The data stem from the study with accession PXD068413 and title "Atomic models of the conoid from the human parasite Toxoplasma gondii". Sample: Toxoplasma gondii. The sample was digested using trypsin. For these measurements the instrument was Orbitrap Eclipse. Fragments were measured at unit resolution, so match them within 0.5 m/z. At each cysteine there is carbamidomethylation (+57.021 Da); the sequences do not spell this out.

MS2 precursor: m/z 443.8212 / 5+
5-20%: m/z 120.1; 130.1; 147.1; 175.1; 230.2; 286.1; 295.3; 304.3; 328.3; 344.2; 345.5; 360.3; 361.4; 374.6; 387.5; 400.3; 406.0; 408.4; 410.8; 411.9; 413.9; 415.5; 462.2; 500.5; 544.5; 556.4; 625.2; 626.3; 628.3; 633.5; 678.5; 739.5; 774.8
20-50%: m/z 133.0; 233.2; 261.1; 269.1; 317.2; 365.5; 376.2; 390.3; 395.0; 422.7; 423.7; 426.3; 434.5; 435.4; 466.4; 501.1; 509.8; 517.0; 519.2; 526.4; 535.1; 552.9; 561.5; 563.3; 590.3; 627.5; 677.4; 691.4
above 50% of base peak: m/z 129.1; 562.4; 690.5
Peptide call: QGAKPEHISSSCSGVGAGETKK
How sure: 0.99
Modifications: only the fixed ones; Calculated monoisotopic mass: 2214.0699 Da; Precursor error: -0.1 ppm; Intensity explained: 27%; Backbone bonds with an ion: 5 of 21; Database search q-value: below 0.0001; From protein: Uncharacterized protein (TGME49_250820, A0A125YIE5); Taxon: Toxoplasma gondii
Matched peaks: 129.1: y1-18 or b3^2, 147.1: y1, 376.2: y3, 552.9: b11-18^2, 562.4: y5, 563.3: y5 M+1, 633.5: y6, 677.4: y20^3 or y14^2, 690.5: y7, 691.4: y7 M+1